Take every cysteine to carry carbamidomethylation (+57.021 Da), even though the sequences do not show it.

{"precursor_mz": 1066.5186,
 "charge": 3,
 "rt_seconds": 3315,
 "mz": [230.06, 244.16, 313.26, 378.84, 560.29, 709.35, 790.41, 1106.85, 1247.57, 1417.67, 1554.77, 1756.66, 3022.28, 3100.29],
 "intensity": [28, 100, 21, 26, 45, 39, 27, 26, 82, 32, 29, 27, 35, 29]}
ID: TVVFDFVQPSTQGSTWGLGGTCVNVGCVPK (prob. 60%)
Fragment ions: 244.16 -> y(2); 560.29 -> y(5); 709.35 -> b(6); 790.41 -> b(7)-H2O; 1247.57 -> y(12); 1417.67 -> y(14)

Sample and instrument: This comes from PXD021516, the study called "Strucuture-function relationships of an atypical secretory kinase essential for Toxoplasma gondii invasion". The sample was taken from Toxoplasma gondii GT1. The proteins had been digested by trypsin. Instrument of acquisition: Q Exactive Plus.